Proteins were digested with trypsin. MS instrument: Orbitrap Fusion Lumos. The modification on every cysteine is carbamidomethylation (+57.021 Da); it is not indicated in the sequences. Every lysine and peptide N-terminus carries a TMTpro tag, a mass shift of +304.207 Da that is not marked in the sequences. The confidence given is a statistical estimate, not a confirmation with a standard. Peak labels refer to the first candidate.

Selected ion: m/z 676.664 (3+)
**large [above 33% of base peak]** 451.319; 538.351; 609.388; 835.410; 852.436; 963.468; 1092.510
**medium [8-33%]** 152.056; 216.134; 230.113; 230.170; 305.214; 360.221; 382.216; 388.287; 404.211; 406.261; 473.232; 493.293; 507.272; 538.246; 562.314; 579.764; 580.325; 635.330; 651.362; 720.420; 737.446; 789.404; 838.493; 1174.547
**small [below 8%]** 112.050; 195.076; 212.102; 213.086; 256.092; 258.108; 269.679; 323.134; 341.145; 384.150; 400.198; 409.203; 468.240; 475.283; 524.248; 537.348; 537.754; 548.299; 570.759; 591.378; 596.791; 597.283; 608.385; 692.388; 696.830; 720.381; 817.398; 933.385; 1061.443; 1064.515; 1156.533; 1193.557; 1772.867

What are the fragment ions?
* 451.32 = y1 +K
* 538.35 = y2 +S
* 269.68 = y2(2+)
* 609.39 = y3 +A
* 737.45 = y4 +Q
* 838.49 = y5 +T
* 548.30 = y7(2+) +QE
* 406.26 = b1 +T
* 493.29 = b2 +S
* 580.33 = b3 +S
* 651.36 = b4 +A
* 933.39 = b6 +S(+79.97)D
* 1061.44 = b7 +Q
* 591.38 = y3-H2O
* 720.42 = y4-NH3
* 360.22 = y4-H2O(2+)
* 475.28 = b2-H2O
* 562.31 = b3-H2O
* 720.38 = b5-H3PO4
* 835.41 = b6-H3PO4
* 963.47 = b7-H3PO4
* 1092.51 = b8-H3PO4
* 1193.56 = b9-H3PO4
* 212.10 = internal-TQ-H2O
* 230.11 = internal-TQ
* 258.11 = internal-QE
* 305.21 = whole tag

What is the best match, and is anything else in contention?
TSSAS(+79.97)DQETQASK [99%]

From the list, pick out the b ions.
b1, b2, b3, b4, b6 and b7.

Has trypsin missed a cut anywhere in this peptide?
No, none.

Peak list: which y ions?
y1, y2, y3, y4, y5 and y7.